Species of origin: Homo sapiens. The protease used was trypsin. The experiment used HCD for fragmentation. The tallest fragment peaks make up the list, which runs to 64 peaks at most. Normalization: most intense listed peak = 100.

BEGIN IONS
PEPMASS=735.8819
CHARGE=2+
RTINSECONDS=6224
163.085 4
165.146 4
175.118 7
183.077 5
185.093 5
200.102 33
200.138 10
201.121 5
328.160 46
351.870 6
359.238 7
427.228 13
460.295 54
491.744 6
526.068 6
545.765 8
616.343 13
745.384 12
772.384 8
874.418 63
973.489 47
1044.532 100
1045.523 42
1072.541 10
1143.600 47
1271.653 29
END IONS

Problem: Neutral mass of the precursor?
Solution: 1469.749 Da, obtained as 2 × (m/z − 1.00728).

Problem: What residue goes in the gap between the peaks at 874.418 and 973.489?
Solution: The gap comes to 99.071. The residue that fits is valine (V), residue mass 99.068.

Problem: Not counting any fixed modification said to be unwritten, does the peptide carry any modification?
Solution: Yep: deamidation on Q7.

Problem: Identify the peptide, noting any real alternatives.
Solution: AQQVAVQ[Deamidated]EQEIAR
Est. probability: 0.99

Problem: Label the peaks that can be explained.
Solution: 175.118 = y1 | 183.077 = b2-NH3 | 200.102 = b2 | 328.160 = b3 | 359.238 = y3 | 427.228 = b4 | 616.343 = y5 | 745.384 = y6 | 874.418 = y7 | 973.489 = y8 | 1044.532 = y9 | 1143.600 = y10 | 1271.653 = y11

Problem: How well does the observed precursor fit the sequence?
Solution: m/z calculated: 735.8810. Resulting error: +1.2 ppm.

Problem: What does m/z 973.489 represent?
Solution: For m/z 973.489, the assignment is y8: the last 8 residues (VQEQEIAR), charge 1+.

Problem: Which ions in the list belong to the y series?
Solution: y1, y3, y5, y6, y7, y8, y9, y10 and y11.

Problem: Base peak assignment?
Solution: Ion: y9. m/z: 1044.532. Corresponds to the last 9 residues (AVQEQEIAR), charge 1+.